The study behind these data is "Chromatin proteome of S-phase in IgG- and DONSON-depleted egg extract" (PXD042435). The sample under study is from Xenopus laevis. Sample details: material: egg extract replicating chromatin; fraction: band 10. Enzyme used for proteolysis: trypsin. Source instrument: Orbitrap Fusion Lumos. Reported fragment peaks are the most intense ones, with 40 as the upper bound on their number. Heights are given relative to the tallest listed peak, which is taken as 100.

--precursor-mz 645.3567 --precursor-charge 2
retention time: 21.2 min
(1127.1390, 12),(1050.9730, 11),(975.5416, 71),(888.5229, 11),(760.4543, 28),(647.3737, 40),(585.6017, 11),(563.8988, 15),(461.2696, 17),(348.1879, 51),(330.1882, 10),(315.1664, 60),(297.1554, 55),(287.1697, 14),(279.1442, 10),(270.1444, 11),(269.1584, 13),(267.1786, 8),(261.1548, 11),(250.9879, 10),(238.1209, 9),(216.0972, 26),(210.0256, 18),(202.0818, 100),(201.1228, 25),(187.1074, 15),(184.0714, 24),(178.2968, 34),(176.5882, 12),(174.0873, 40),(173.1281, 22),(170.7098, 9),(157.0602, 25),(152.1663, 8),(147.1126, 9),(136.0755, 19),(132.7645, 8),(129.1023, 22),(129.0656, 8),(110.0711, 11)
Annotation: 147.1126 = y1 +K, 261.1548 = y3 +GG, 348.1879 = y4 +S, 461.2696 = y5 +L, 647.3737 = y7 +SV, 760.4543 = y8 +L, 888.5229 = y9 +Q, 975.5416 = y10 +S, 202.0818 = b2 +NS, 315.1664 = b3 +I, 129.1023 = y1-H2O, 187.1074 = y2-NH3, 184.0714 = b2-H2O, 297.1554 = b3-H2O, 174.0873 = a2, 287.1697 = a3, 173.1281 = internal SI-CO, 201.1228 = internal SI, 216.0972 = internal SQ
Candidates, best first: {"NSISQLSVLSGGK": 0.50, "NSISQISVLSGGK": 0.50}